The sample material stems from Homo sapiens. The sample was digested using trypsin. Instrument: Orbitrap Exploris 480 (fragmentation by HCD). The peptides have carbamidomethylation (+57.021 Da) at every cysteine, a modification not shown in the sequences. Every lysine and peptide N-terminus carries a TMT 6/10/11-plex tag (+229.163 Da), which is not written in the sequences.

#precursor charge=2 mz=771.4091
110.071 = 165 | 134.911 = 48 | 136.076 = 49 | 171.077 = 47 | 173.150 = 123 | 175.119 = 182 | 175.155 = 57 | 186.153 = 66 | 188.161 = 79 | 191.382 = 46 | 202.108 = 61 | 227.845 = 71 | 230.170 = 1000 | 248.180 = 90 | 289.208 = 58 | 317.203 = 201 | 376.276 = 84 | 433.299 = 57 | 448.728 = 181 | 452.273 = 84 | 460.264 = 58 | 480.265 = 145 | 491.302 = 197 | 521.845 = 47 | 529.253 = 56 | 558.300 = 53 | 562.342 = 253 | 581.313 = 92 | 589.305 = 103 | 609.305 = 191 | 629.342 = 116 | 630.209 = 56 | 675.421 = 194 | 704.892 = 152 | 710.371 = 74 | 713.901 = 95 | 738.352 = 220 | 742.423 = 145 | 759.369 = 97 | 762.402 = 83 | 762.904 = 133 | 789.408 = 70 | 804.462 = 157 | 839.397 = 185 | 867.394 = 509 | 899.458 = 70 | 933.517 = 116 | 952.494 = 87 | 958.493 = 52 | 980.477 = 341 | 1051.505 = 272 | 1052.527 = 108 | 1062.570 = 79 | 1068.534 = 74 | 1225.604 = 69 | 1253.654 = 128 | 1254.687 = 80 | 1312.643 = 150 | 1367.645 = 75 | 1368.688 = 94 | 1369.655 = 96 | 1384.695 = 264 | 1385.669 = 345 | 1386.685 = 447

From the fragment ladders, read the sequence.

Precursor m/z = 771.4091, charge = 2+, neutral mass = 1540.804 Da.

y-ion ladder, read starting at the C-terminus, from H2O plus a proton (19.018):
y2 491.302: +472.284 = a gap (could be D + K(+229.16), in either order)
y3 562.342: +71.040 = A
y4 675.421: +113.079 = L/I
y5 804.462: +129.041 = E
y6 933.517: +129.055 = E
y7 1062.570: +129.053 = E
Delta (MH+ - last y): 479.24 = a gap (could be S + Y, after taking off the terminal +229.16, in either order)

b series, N-terminal residue first, counted from a proton (1.007):
b1 317.203: +316.196 = S with the terminal +229.16
b2 480.265: +163.062 = Y
b3 609.305: +129.040 = E
b4 738.352: +129.047 = E
b5 867.394: +129.042 = E
b6 980.477: +113.083 = L/I
b7 1051.505: +71.028 = A
Between the last b ion and the whole peptide (MH+ - H2O): 472.30 = a gap (could be D + K(+229.16), in either order)

These steps get as far as SYEEELA<472.284>, leaving the gaps open. Any L could be I.

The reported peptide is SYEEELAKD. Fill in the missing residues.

- K[+229.1629]D: calculated 472.285, observed 472.284
Its calculated mass is 1540.803 Da, and the precursor gives 1540.804.

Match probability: 99%
Annotation: 230.170 (whole tag); 867.394 (b_5); 980.477 (b_6); 1051.505 (b_7); 562.342 (y_3); 738.352 (b_4); 317.203 (b_1); 491.302 (y_2); 675.421 (y_4); 609.305 (b_3); 839.397 (a_5); 804.462 (y_5); 704.892 (b_8^2+); 480.265 (b_2); 762.904 (prec-NH3^2+); 933.517 (y_6); 581.313 (a_3); 452.273 (a_2); 762.402 (prec-H2O^2+); 1062.570 (y_7); 1225.604 (y_8); 289.208 (a_1); 136.076 (immonium Y)